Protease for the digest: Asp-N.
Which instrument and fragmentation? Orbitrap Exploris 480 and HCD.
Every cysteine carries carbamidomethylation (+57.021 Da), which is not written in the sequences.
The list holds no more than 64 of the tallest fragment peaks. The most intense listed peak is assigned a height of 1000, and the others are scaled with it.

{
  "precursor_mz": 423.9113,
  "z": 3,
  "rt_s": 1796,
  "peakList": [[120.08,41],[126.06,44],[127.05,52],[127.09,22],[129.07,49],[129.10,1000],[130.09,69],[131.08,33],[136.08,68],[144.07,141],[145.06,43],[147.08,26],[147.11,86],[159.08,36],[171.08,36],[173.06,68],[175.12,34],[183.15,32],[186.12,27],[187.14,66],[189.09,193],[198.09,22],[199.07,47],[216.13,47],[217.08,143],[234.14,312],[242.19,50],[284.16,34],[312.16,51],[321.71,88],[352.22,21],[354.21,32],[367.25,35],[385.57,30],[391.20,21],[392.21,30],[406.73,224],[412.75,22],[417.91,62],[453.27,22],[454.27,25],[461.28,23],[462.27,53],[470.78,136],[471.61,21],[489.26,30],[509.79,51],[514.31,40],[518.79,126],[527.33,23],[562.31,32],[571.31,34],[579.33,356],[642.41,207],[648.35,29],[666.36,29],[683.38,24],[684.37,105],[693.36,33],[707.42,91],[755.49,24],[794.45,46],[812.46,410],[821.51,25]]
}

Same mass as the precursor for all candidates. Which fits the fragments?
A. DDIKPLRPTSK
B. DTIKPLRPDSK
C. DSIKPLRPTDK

B
In terms of matched b and y ions, the counts are 4 for A, 11 for B and 3 for C.

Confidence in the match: firm
Fragment ions: 129.10 (y1-H2O) | 130.09 (y1-NH3) | 147.11 (y1) | 189.09 (a2) | 199.07 (b2-H2O) | 216.13 (y2-H2O) | 217.08 (b2) | 234.14 (y2) | 312.16 (b3-H2O) | 367.25 (internal-PLR) | 385.57 (y10 3+) | 406.73 (y7 2+) | 412.75 (b7 2+) | 417.91 (prec-H2O 3+) | 461.28 (b8 2+) | 462.27 (y8-NH3 2+) | 470.78 (y8 2+) | 509.79 (b9-H2O 2+) | 518.79 (b9 2+) | 527.33 (y9 2+) | 562.31 (b10 2+) | 579.33 (internal-PLRPD) | 666.36 (internal-PLRPDS) | 794.45 (y7-H2O) | 812.46 (y7)